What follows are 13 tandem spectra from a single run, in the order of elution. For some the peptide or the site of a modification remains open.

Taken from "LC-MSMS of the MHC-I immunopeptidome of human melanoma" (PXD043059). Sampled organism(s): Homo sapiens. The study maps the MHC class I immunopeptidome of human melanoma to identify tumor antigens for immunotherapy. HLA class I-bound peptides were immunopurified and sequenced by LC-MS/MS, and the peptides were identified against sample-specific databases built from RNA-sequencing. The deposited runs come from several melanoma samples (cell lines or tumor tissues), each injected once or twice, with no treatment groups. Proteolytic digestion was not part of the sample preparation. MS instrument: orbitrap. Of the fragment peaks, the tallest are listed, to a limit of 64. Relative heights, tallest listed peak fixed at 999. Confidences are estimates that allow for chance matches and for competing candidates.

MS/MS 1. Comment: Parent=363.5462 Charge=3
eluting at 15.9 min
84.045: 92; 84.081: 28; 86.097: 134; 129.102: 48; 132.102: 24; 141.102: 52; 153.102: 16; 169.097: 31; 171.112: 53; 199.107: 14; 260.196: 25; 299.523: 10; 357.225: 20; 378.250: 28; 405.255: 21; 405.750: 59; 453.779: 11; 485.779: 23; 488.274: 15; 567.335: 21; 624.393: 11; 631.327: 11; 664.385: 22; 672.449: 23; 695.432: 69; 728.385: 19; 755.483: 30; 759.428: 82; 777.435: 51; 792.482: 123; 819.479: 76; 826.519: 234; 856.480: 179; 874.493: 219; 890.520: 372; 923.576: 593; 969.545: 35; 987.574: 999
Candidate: TPAM(+15.99)QRKKL
Reliability: 99%
Not ruled out: -
Formula: C46H85N15O13S; Theoretical neutral mass: 1087.6172 Da; Error: -0.4 ppm; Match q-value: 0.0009
Assigned peaks: immonium Q-NH3 = 84.05, immonium K-NH3 = 84.08, immonium L/I = 86.10, y1 = 132.10, int(PA-CO) = 141.10, int(PA) = 169.10, a2 = 171.11, b2 = 199.11, y2 = 260.20, y8-NH3²⁺ = 485.78, y5 = 672.45, int(PAM(+15.99)QRK) = 728.39, y6-CH4SO = 755.48, y6 = 819.48, y7-CH4SO = 826.52, y7 = 890.52, y8-CH4SO = 923.58, y8 = 987.57

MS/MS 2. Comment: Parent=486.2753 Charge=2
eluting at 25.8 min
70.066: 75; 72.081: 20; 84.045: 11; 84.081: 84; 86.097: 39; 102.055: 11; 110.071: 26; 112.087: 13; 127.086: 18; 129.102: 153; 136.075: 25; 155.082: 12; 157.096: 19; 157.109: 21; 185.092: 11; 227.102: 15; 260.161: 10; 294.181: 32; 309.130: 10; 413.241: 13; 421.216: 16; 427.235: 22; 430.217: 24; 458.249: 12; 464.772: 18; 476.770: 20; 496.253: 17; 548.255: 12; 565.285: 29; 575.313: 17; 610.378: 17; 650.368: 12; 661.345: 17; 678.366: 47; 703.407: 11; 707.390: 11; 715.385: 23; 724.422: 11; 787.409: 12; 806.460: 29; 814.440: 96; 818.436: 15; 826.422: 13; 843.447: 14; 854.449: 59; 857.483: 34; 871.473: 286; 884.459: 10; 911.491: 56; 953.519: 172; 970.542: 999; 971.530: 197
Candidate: KQNGHIKF
Reliability: 90%
Not ruled out: -
Formula: C44H70N14O11; Theoretical neutral mass: 970.5348 Da; Error: +1.2 ppm; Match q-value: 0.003
Assigned peaks: immonium Q-NH3 = 84.05, immonium K-NH3 = 84.08, immonium L/I = 86.10, immonium H = 110.07, y2 = 294.18, b5-NH3 = 548.26, b5 = 565.29, a6 = 650.37, b6-NH3 = 661.35, b6 = 678.37, y6 = 715.39, b7 = 806.46, y7-NH3 = 826.42, y7 = 843.45

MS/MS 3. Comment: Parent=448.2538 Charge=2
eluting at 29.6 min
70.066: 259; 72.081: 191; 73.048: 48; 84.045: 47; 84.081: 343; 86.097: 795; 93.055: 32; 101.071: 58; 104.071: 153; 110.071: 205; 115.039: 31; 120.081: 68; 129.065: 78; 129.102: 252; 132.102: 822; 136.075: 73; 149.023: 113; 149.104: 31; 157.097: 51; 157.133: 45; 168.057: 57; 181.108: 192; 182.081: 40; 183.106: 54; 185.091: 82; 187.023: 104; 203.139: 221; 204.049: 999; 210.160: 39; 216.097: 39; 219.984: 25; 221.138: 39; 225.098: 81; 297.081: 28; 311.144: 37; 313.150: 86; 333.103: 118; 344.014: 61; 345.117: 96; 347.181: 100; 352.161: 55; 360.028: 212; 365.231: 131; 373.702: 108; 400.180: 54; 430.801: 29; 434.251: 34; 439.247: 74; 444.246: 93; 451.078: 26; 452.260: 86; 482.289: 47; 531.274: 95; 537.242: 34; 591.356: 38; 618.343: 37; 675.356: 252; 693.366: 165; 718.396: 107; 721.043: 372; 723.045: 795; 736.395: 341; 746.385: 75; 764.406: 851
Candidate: KVHSPSGAL
Reliability: 99%
Not ruled out: -
Formula: C39H66N12O12; Theoretical neutral mass: 894.4923 Da; Error: +0.8 ppm; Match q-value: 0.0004
Assigned peaks: immonium P = 70.07, immonium V = 72.08, immonium K-NH3 = 84.08, immonium L/I = 86.10, int(GA-CO) = 101.07, immonium H = 110.07, int(GA) = 129.07, y1 = 132.10, int(SP-CO) = 157.10, int(SP) = 185.09, y2 = 203.14, b2-H2O = 210.16, int(SGA) = 216.10, int(HS) = 225.10, int(PSGA) = 313.15, b7²⁺ = 347.18, b3 = 365.23, b8-H2O²⁺ = 373.70, b4-H2O = 434.25, precursor-H2O²⁺ = 439.25, y5 = 444.25, b4 = 452.26, y6 = 531.27, b6-H2O = 618.34, b7-H2O = 675.36, b7 = 693.37, b8-H2O = 746.39, b8 = 764.41

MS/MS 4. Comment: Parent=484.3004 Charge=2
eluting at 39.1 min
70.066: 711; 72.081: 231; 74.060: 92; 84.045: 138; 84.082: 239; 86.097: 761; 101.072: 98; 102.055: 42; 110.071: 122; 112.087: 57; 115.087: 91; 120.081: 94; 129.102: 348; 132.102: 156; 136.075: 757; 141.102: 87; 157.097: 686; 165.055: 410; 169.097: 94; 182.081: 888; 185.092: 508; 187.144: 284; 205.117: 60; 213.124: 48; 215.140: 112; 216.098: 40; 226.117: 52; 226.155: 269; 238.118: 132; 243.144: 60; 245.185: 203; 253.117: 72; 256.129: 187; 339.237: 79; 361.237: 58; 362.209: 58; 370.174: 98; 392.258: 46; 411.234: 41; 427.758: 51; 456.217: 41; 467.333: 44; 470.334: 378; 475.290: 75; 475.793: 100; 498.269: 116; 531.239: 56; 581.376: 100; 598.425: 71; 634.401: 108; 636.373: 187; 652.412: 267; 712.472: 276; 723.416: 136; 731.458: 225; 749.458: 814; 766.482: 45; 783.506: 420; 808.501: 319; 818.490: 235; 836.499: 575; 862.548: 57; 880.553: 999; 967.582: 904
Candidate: SPANKPKIL
Reliability: 99%
Not ruled out: -
Formula: C44H78N12O12; Theoretical neutral mass: 966.5862 Da; Error: +0.0 ppm; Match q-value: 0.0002
Assigned peaks: immonium P = 70.07, immonium K-NH3 = 84.08, immonium L/I = 86.10, y1 = 132.10, int(PA-CO) = 141.10, a2 = 157.10, int(PA) = 169.10, b2 = 185.09, int(KP) = 226.16, b3-H2O = 238.12, int(NK) = 243.14, y2 = 245.19, b3 = 256.13, int(PKI) = 339.24, b7²⁺ = 362.21, b4 = 370.17, y7²⁺ = 392.26, int(PANK) = 411.23, int(KPKI) = 467.33, y4 = 470.33, precursor-H2O²⁺ = 475.29, b5 = 498.27, y5 = 598.43, y6 = 712.47, b7 = 723.42, y7-NH3 = 766.48, y7 = 783.51, a8 = 808.50, b8-H2O = 818.49, b8 = 836.50, y8 = 880.55

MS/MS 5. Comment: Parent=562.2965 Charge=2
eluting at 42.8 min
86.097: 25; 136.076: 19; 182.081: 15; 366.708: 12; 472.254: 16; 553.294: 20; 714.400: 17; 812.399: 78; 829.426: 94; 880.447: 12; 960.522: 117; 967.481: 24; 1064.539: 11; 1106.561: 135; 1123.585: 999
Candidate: RSSLGGRDLY
Reliability: 65%
Not ruled out: RKGRSEDIY (prob. 35%)
The fragments do not clearly separate these candidates.
Assigned peaks, taking the likeliest candidate: immonium L/I = 86.10, immonium Y = 136.08, y1 = 182.08, precursor-H2O²⁺ = 553.29, b7 = 714.40, b8-NH3 = 812.40, b8 = 829.43, y8 = 880.45, y9 = 967.48, precursor = 1123.59

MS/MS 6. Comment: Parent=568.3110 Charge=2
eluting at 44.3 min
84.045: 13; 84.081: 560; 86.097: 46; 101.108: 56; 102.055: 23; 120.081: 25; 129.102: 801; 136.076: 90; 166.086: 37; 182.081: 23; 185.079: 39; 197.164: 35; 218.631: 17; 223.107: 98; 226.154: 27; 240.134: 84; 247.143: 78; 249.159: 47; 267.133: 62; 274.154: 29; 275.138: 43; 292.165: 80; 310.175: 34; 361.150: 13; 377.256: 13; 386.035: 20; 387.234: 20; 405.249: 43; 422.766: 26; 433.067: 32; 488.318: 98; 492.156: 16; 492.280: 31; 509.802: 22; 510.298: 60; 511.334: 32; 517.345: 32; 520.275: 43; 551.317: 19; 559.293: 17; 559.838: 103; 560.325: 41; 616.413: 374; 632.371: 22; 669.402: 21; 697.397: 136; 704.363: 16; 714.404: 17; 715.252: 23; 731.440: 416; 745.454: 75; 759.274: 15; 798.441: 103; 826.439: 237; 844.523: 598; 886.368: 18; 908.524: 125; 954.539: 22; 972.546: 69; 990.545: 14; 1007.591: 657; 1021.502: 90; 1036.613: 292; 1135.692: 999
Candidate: RQLLGEEKY
Reliability: 85%
Not ruled out: something unlisted (prob. 15%)
Formula: C50H82N14O16; Theoretical neutral mass: 1134.6033 Da; Error: +3.6 ppm; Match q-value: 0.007
Assigned peaks: immonium E-H2O = 84.05, immonium K-NH3 = 84.08, immonium L/I = 86.10, immonium K = 101.11, immonium E = 102.06, immonium Y = 136.08, y1 = 182.08, y2-H2O = 292.17, y2 = 310.18, b4 = 511.33, a6 = 669.40, b6 = 697.40, a7 = 798.44, b7 = 826.44, b8 = 954.54

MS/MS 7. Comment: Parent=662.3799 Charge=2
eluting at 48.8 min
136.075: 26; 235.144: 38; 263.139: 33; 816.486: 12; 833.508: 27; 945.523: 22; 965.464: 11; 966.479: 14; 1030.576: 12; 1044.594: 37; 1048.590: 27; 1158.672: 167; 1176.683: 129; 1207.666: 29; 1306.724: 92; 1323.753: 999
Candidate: VYVENIRRKF
Reliability: 90%
Not ruled out: -
Formula: C61H98N18O15; Theoretical neutral mass: 1322.7459 Da; Error: -0.5 ppm; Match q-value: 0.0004
Assigned peaks: immonium Y = 136.08, a2 = 235.14, b2 = 263.14, y6-NH3 = 816.49, y6 = 833.51, y7-NH3 = 945.52, b8 = 1030.58, y8-NH3 = 1044.59, b9 = 1158.67, y9-NH3 = 1207.67, precursor = 1323.75

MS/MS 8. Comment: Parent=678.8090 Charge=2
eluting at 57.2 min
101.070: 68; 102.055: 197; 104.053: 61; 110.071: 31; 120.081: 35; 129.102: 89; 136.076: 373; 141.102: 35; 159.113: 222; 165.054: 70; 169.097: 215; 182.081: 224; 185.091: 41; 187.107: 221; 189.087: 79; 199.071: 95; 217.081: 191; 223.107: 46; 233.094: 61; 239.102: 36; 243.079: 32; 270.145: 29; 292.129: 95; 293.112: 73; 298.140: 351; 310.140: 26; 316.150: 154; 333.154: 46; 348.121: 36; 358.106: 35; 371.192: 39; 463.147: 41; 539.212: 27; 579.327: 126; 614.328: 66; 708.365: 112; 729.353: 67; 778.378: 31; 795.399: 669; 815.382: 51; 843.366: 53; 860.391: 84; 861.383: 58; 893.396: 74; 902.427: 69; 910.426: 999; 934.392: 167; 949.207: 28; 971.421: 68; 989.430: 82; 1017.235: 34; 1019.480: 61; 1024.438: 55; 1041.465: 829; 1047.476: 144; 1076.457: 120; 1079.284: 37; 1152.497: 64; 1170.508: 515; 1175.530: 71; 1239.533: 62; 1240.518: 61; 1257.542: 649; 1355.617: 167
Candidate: VSEMDSERLQY
Reliability: 99%
Not ruled out: -
Formula: C56H89N15O22S; Theoretical neutral mass: 1355.6027 Da; Error: +0.5 ppm; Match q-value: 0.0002
Assigned peaks: immonium Q = 101.07, immonium E = 102.06, immonium M = 104.05, immonium Y = 136.08, a2 = 159.11, b2-H2O = 169.10, y1 = 182.08, b2 = 187.11, int(SE-CO) = 189.09, int(SE-H2O) = 199.07, int(SE) = 217.08, y2-H2O = 292.13, y2-NH3 = 293.11, b3-H2O = 298.14, y2 = 310.14, b3 = 316.15, int(SEM) = 348.12, int(SEMD) = 463.15, y4 = 579.33, y5 = 708.37, y6-NH3 = 778.38, y6 = 795.40, y7-NH3 = 893.40, y7 = 910.43, b8 = 934.39, a9 = 1019.48, y8-NH3 = 1024.44, y8 = 1041.47, b9 = 1047.48, y9-H2O = 1152.50, y9 = 1170.51, b10 = 1175.53, y10-H2O = 1239.53, y10-NH3 = 1240.52, y10 = 1257.54

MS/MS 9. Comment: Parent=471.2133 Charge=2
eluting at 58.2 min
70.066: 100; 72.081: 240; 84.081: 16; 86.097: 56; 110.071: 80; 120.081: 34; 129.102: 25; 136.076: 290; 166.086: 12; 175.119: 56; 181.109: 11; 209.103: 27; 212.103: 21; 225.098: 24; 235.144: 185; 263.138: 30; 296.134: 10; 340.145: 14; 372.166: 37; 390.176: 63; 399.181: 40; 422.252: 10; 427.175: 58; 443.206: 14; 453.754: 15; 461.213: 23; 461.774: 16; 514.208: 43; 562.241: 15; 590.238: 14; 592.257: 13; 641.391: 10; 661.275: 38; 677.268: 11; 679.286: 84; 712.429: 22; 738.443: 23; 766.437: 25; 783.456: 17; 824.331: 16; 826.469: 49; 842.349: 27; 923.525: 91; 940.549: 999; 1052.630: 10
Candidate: VYSMAHSF
Reliability: 99%
Not ruled out: -
Formula: C43H60N10O12S; Theoretical neutral mass: 940.4113 Da; Error: +0.8 ppm; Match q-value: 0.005
Assigned peaks: immonium V = 72.08, immonium H = 110.07, immonium F = 120.08, immonium Y = 136.08, y1 = 166.09, a2 = 235.14, b2 = 263.14, int(AHS) = 296.13, y6²⁺ = 340.15, y3-H2O = 372.17, y3 = 390.18, int(SMAH) = 427.18, y4-H2O = 443.21, y4 = 461.21, y5 = 592.26, y6-H2O = 661.28, y6 = 679.29, y7-H2O = 824.33, y7 = 842.35

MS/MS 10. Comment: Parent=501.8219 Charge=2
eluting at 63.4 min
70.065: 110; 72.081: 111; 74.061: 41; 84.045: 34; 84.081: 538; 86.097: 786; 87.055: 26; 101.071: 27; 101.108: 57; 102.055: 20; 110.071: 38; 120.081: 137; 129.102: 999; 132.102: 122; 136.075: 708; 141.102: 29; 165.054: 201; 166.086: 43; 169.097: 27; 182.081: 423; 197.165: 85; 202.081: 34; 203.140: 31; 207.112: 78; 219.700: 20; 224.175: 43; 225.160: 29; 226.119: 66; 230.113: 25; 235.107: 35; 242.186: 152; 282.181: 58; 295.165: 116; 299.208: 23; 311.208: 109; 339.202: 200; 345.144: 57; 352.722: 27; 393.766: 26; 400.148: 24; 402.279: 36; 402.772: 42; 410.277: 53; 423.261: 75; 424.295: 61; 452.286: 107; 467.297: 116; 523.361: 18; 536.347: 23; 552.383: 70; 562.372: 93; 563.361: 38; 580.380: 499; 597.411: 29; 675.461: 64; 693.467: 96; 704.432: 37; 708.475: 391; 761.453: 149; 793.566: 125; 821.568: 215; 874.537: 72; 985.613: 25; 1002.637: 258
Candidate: KLGPALKIY
Reliability: 99%
Not ruled out: -
Formula: C49H83N11O11; Theoretical neutral mass: 1001.6274 Da; Error: +1.9 ppm; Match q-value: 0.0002
Assigned peaks: immonium P = 70.07, immonium K-NH3 = 84.08, immonium L/I = 86.10, a1 = 101.11, immonium Y = 136.08, int(PA-CO) = 141.10, int(PA) = 169.10, y1 = 182.08, b2-H2O = 224.18, b2-NH3 = 225.16, int(GPA) = 226.12, b2 = 242.19, b3-NH3 = 282.18, y2 = 295.17, b3 = 299.21, int(LGPA) = 339.20, y6²⁺ = 352.72, b8-H2O²⁺ = 402.28, b8-NH3²⁺ = 402.77, int(PALK) = 410.28, y3 = 423.26, b5 = 467.30, int(PALKI) = 523.36, y4 = 536.35, a6 = 552.38, b6-H2O = 562.37, b6 = 580.38, y6 = 704.43, b7 = 708.48, y7 = 761.45, y8 = 874.54, precursor = 1002.64

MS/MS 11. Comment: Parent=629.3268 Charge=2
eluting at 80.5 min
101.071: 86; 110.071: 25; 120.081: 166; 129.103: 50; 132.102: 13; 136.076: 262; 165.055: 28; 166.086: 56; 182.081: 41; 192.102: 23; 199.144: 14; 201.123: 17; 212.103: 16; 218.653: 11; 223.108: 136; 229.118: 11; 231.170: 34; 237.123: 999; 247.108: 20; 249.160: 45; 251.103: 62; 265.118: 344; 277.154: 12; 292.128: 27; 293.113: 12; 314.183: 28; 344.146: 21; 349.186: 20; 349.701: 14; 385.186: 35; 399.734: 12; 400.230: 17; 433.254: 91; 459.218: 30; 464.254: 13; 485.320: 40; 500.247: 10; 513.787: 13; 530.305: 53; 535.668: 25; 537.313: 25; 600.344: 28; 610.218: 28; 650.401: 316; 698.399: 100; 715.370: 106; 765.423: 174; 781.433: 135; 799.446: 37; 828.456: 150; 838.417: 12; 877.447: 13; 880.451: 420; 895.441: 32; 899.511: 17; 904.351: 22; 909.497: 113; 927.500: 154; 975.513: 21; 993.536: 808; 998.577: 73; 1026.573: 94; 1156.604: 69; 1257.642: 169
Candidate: TYLDDLRSKF
Reliability: 99%
Not ruled out: -
Formula: C57H88N14O18; Theoretical neutral mass: 1256.6401 Da; Error: -0.8 ppm; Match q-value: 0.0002
Assigned peaks: immonium F = 120.08, immonium Y = 136.08, y1 = 166.09, int(LD-CO) = 201.12, int(LD) = 229.12, a2 = 237.12, b2-H2O = 247.11, b2 = 265.12, y2-NH3 = 277.15, int(LDD) = 344.15, int(LRSK) = 485.32, int(DDLR) = 500.25, y4 = 537.31, y5 = 650.40, y6 = 765.42, b7 = 877.45, y7 = 880.45, y8-H2O = 975.51, y8 = 993.54, y9 = 1156.60, precursor = 1257.64

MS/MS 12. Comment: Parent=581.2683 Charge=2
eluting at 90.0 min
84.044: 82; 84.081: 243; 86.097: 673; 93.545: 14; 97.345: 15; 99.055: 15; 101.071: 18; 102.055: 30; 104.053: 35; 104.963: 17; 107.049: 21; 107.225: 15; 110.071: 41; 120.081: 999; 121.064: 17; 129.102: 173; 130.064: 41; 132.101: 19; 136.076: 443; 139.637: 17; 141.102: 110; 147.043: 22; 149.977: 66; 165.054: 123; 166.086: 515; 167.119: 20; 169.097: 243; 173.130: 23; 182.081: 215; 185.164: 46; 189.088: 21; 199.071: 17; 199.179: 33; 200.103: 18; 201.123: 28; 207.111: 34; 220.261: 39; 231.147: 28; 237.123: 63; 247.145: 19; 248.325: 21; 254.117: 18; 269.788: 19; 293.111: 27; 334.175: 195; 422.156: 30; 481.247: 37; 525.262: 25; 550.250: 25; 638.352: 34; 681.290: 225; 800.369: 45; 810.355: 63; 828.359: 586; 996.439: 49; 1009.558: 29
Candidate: KYEEMFPAF
Reliability: 99%
Not ruled out: -
Formula: C56H76N10O15S; Theoretical neutral mass: 1160.5212 Da; Error: +0.7 ppm; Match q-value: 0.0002
Assigned peaks: immonium E-H2O = 84.04, immonium K-NH3 = 84.08, immonium E = 102.06, immonium M = 104.05, immonium F = 120.08, immonium Y = 136.08, int(PA-CO) = 141.10, y1 = 166.09, int(PA) = 169.10, y2 = 237.12, int(YE) = 293.11, y3 = 334.18, int(YEE) = 422.16, y4 = 481.25, b4 = 550.25, b5 = 681.29, a6 = 800.37, b6-H2O = 810.36, b6 = 828.36

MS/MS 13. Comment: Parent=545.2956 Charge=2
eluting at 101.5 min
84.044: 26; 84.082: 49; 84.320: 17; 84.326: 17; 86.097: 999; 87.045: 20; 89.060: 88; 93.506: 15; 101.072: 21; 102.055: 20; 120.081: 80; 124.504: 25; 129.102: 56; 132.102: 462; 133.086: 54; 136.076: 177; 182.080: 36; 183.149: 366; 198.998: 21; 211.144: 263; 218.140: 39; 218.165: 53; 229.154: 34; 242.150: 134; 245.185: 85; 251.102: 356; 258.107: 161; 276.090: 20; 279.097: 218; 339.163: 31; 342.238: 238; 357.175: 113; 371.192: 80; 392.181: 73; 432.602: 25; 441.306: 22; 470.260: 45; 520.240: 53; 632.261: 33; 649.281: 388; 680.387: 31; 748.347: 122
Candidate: DYLQEVPIL
Reliability: 99%
Not ruled out: -
Formula: C51H80N10O16; Theoretical neutral mass: 1088.5754 Da; Error: +1.2 ppm; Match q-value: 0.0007
Assigned peaks: immonium E-H2O = 84.04, immonium L/I = 86.10, immonium Q = 101.07, immonium E = 102.06, y1 = 132.10, immonium Y = 136.08, int(PI-CO) = 183.15, int(PI) = 211.14, int(LQ) = 242.15, y2 = 245.19, a2 = 251.10, int(QE) = 258.11, b2 = 279.10, int(QEV-H2O) = 339.16, y3 = 342.24, int(QEV) = 357.18, int(LQE) = 371.19, b3 = 392.18, y4 = 441.31, int(LQEV) = 470.26, b4 = 520.24, b5-NH3 = 632.26, b5 = 649.28, b6 = 748.35